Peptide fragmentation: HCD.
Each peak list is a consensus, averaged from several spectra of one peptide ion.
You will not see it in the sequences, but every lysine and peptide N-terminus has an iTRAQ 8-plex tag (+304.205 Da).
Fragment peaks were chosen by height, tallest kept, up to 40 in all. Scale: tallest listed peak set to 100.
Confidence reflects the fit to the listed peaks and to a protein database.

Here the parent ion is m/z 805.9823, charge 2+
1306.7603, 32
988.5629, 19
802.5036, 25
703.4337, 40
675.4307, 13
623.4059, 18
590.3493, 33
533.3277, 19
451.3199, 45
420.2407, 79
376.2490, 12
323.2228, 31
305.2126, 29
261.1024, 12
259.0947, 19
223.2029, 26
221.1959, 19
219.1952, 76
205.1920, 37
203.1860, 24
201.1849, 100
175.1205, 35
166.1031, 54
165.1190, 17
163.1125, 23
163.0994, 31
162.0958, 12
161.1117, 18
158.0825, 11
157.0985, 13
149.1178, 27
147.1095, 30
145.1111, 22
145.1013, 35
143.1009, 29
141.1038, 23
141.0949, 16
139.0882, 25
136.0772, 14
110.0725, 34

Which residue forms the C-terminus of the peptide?
Lysine (K)

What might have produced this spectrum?
DLGLVADTAK
Confidence in the match: confident, 99%

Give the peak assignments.
m/z 305.2126: cleaved tag
m/z 420.2407: b1
m/z 451.3199: y1
m/z 533.3277: b2
m/z 590.3493: b3
m/z 623.4059: y3
m/z 675.4307: a4
m/z 703.4337: b4
m/z 802.5036: b5
m/z 988.5629: b7

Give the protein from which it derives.
L-threonate dehydrogenase (ltnD, Q46888), residues 247 to 256.

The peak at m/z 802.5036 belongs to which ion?
The signal at m/z 802.5036 is annotated b5: the first 5 residues (DLGLV), charge 1+.

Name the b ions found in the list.
b1, b2, b3, b4, b5 and b7.